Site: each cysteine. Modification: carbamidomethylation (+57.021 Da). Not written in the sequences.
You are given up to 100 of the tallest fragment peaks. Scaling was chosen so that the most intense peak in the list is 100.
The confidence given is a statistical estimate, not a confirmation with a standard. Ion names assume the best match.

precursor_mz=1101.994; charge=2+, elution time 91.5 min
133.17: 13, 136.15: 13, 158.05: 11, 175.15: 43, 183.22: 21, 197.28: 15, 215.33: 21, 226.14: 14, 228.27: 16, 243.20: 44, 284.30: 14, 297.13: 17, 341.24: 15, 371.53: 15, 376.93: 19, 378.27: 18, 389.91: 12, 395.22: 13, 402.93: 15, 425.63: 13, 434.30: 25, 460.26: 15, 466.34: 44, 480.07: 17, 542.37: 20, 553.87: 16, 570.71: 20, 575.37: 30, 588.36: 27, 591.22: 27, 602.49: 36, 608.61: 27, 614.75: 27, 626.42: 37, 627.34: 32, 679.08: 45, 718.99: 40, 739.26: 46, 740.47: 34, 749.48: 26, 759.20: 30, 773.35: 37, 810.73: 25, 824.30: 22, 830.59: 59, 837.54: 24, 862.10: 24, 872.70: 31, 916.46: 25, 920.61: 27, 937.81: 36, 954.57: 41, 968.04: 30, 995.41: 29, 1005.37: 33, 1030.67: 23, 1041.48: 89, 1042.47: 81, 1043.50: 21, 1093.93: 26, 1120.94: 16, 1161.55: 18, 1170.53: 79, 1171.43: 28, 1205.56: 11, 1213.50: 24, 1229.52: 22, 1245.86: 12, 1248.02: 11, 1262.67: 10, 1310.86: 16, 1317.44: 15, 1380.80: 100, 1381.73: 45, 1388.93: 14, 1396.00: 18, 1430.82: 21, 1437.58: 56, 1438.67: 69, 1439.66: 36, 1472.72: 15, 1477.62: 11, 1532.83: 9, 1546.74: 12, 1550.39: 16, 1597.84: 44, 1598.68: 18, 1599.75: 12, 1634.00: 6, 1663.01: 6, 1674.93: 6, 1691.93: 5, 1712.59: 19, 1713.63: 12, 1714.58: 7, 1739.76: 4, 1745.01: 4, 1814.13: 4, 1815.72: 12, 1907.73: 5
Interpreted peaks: 175.15 (y1), 466.34 (y3), 626.42 (y4), 739.26 (y5), 954.57 (y7), 1041.48 (y8), 1170.53 (y9), 1380.80 (y11), 1437.58 (y12), 1597.84 (y13), 1712.59 (y14), 1814.13 (y15), 243.20 (b2), 920.61 (b8), 158.05 (y1-NH3), 588.36 (b5-H2O), 215.33 (a2), 136.15 (imm. Y), 1171.43 (y9 isotope), 1381.73 (y11 isotope), 1598.68 (y13 isotope), 1713.63 (y14 isotope)
Peptide: ELFTDCGPLESSQLCQYR
Certainty: 0.99
PTMs: only the fixed ones; Share of listed intensity explained: 34%; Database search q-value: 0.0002; Taxon: Danio rerio; Order not fixed by the main ion series: E1-L2, S12-Q13, Q16-Y17

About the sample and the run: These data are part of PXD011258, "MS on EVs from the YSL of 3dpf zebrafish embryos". The origin of the sample is Danio rerio. Embryos dissociated with collagenase I; exosomes isolated from supernatant by ultracentrifugation; GFP-trap enrichment; nanoLC C18 100 min gradient on Orbitrap Fusion, HCD with ion trap MS2. Sample conditions: material: extracellular vesicles. The digestion used trypsin. The peptide ions were fragmented by HCD; the mass spectrometer was LTQ Orbitrap. Fragment tolerance: 0.5 m/z.